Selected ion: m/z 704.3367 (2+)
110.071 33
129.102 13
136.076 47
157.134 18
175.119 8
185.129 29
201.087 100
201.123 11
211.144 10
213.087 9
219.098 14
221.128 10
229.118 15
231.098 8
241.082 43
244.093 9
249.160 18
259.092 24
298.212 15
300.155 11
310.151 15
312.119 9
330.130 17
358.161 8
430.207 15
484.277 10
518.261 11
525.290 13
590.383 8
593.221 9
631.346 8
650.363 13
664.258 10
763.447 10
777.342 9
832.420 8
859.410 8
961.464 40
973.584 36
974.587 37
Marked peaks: 219.098 (y2+ +EA), 185.129 (b2+ +LA), 298.212 (b3+ +I), 484.277 (b5+ +AD), 631.346 (b6+ +F), 832.420 (b8+ +SN), 961.464 (b9+ +E), 201.087 (y2-H2O+), 330.130 (y3-H2O+), 157.134 (a2+), 300.155 (int IAD), 358.161 (int EVE)
Peptide: LAIADFSNEVEEA
Confidence in the match: 0.99
Alternative assignments: none
Modified residues: none; Precursor error: +1.6 ppm; Explained intensity: 38%; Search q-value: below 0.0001; Measured neutral mass: 1406.659 Da; Order not shown by the fragments: L1-A2, A4-D5, S7-N8, V10-E11, E12-A13

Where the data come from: Organisms in this study: Sulfurospirillum multivorans and Sulfurospirillum cavolei NBRC 109482. Experimental condition: material: cells; extract: crude extract, short SDS gel cleanup. Proteolysis was carried out with trypsin. Instrument and fragmentation method: Orbitrap Fusion, HCD.